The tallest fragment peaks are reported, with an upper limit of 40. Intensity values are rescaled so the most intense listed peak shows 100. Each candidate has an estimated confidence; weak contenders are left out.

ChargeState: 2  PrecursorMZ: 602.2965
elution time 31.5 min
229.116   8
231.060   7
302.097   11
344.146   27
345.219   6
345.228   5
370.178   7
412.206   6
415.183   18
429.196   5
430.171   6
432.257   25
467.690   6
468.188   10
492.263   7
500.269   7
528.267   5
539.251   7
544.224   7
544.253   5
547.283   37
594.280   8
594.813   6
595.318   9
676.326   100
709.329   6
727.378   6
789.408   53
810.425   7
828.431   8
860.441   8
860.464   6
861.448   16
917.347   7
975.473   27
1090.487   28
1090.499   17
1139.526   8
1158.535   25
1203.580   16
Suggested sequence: IDDALEDSLGR
ID confidence: 99%
Mods: none
Chemical formula: C49H82N14O21
Monoisotopic mass: 1202.5779 Da
Mass error: +0.5 ppm
Backbone bonds with an ion: 8 of 10
Protein: Gluconate kinase (CCNA_00968, A0A0H3C6T3)
Precursor neutral mass: 1202.578 Da
Peptide ends: one end was not made by the enzyme
Order taken from the database: L9-R11
Labelled peaks: 676.326 [y6], 789.408 [y7], 547.283 [y5], 975.473 [y9], 344.146 [b3], 432.257 [y4], 415.183 [b4], 1090.499 [y10], 1203.580 [p], 302.097 [internal DDA], 229.116 [b2], 860.441 [y8], 500.269 [a5], 231.060 [internal DD], 429.196 [internal DALE], 528.267 [b5], 345.228 [y3]

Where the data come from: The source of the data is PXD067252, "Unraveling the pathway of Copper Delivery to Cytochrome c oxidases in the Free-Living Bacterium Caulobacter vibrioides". The sample was obtained from Caulobacter vibrioides NA1000. The sample: strain: NA1000; material: whole cells. Protein cleavage by trypsin. Acquisition instrument: timsTOF Pro.